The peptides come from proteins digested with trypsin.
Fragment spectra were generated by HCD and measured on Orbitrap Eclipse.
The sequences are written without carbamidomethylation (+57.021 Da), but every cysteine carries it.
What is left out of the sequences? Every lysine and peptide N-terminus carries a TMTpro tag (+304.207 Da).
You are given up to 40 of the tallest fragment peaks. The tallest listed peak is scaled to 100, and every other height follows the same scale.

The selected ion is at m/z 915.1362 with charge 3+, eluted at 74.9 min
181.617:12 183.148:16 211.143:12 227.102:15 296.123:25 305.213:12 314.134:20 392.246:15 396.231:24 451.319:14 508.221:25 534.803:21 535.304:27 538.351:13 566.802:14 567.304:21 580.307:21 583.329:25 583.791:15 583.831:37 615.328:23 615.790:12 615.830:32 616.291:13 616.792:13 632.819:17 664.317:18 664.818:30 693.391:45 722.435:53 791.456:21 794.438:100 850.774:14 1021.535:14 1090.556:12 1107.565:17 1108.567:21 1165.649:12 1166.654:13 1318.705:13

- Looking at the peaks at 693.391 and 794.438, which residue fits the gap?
  For a gap of 101.047, the match is threonine (T), with residue mass 101.048.

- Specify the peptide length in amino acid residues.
  Residue count: 20.

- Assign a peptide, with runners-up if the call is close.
  SMGLTPESPIVPPPM[+15.9949]S[+79.9663]PSSK
Probability: 99%

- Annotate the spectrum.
  183.148: int(PI-CO) | 211.143: int(PI) | 227.102: int(PE) | 296.123: int(PES-H2O) | 305.213: intact tag | 314.134: int(PES) | 392.246: b1 | 396.231: y5-H3PO4^2 | 451.319: y1 | 538.351: y2 | 566.802: y8-H3PO4^2 | 580.307: b3 | 583.791: y8-CH4SO^2 | 615.328: y9-H3PO4^2 | 615.790: y8^2 | 615.830: y9-H3PO4^2+i | 616.291: y8^2+i | 616.792: y8^2+2i | 664.317: y9^2 | 693.391: b4 | 722.435: y4 | 791.456: y5-H3PO4 | 794.438: b5 | 1107.565: b8 | 1108.567: b8+i